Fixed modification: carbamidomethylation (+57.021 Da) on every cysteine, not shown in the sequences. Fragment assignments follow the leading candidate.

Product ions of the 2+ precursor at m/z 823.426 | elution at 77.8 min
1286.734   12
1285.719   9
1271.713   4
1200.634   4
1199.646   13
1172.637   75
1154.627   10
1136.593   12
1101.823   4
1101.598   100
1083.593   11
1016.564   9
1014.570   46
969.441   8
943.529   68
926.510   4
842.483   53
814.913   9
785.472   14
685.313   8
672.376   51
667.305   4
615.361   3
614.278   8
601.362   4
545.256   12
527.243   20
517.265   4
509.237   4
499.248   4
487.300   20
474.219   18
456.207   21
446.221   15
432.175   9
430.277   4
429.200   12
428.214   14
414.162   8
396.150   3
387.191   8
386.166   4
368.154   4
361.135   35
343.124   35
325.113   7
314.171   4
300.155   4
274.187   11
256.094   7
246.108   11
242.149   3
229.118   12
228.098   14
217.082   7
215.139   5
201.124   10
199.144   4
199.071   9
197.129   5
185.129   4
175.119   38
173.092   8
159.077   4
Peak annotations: {"internal-GT": 159.077, "internal-AT": 173.092, "y1": 175.119, "internal-LA": 185.129, "internal-TD-H2O": 199.071, "internal-VV": 199.144, "internal-DL-CO": 201.124, "internal-TD": 217.082, "b3-H2O": 228.098, "internal-DL": 229.118, "b3": 246.108, "y2": 274.187, "internal-DLA": 300.155, "b4-H2O": 343.124, "b4": 361.135, "y4": 430.277, "a5": 446.221, "b5-H2O": 456.207, "b5": 474.219, "y5": 487.300, "a6": 517.265, "b6-H2O": 527.243, "b6": 545.256, "b7-H2O": 614.278, "y6": 615.361, "y7": 672.376, "b8-H2O": 685.313, "parent-NH3^2": 814.913, "y9": 842.483, "y10-NH3": 926.510, "y10": 943.529, "y11": 1014.570, "y12-H2O": 1083.593, "y12": 1101.598, "y13-H2O": 1154.627, "y13": 1172.637, "y14": 1285.719, "y14 iso1": 1286.734}
Candidates, best first:
1. SGTDLASATGLGQGGVVR, high
Modifications: none; Bonds covered: 13 of 17; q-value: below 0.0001

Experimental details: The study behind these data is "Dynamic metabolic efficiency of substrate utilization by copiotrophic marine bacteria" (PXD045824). Species in the dataset: Alteromonas macleodii and Ruegeria pomeroyi DSS-3. The enzyme used for digestion was trypsin. Measured on Orbitrap Fusion.